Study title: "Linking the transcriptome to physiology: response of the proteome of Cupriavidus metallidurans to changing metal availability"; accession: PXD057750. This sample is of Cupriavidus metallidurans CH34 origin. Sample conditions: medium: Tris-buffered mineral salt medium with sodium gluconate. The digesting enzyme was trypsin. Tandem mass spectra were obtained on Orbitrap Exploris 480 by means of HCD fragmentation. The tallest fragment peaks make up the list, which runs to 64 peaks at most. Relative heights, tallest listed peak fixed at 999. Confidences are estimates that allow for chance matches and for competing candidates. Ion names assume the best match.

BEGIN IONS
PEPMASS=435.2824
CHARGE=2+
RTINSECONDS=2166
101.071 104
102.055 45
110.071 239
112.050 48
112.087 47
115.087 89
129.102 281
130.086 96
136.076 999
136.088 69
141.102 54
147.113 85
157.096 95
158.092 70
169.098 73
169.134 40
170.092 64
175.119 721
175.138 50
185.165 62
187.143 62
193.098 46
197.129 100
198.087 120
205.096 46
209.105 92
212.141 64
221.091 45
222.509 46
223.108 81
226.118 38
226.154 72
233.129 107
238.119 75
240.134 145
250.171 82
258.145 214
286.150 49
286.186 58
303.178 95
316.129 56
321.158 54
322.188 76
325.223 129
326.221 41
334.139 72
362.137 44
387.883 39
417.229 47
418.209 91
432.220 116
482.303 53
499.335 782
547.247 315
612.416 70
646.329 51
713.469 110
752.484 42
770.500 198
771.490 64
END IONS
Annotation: 112.09 [Imm-R-NH3], 129.10 [a2], 157.10 [b2], 158.09 [y1-NH3], 175.12 [y1], 240.13 [b3-H2O], 250.17 [y4++], 258.15 [b3], 286.19 [y2-NH3], 325.22 [PVK internal], 482.30 [y4-NH3], 499.34 [y4], 612.42 [y5], 713.47 [y6], 752.48 [y7-H2O]
Peptide call: VGTIPVKR
Estimated confidence: very strong, 99%
PTMs: none | Calculated monoisotopic mass: 868.5494 Da | Share of listed intensity explained: 39% | Bonds covered: 4 of 7 | Source protein: Acetoacetyl-CoA reductase (phaB, Q1LNN5) | Location: 203-210 | Cleavage: one end was not made by the enzyme